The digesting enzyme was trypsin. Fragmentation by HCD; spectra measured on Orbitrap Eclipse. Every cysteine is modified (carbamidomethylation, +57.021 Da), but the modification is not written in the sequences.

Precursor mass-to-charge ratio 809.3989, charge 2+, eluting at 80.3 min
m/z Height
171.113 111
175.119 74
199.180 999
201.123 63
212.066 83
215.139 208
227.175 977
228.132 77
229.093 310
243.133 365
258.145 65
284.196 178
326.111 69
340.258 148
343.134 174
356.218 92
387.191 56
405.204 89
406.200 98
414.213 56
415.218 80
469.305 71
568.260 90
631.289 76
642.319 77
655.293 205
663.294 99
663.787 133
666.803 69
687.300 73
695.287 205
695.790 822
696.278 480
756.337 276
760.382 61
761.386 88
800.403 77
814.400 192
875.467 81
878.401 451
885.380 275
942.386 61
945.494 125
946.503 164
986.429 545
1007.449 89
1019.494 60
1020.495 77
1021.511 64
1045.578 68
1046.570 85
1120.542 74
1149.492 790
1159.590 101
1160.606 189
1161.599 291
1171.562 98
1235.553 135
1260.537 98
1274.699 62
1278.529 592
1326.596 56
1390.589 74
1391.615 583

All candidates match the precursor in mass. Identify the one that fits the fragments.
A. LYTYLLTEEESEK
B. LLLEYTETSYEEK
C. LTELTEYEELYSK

(B)
Matched b and y fragment ions: 0 for A, 11 for B and 1 for C.

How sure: confident
Identified fragments:
568.260,y4+
655.293,y5+
756.337,y6+
885.380,y7+
986.429,y8+
1149.492,y9+
1278.529,y10+
1391.615,y11+
227.175,b2+
340.258,b3+
469.305,b4+
258.145,y2-H2O+
387.191,y3-H2O+
1260.537,y10-H2O+
687.300,y11-H2O++
945.494,b8-H2O+
199.180,a2+
215.139,internal LE-CO
243.133,internal LE
356.218,internal LLE
406.200,internal LEY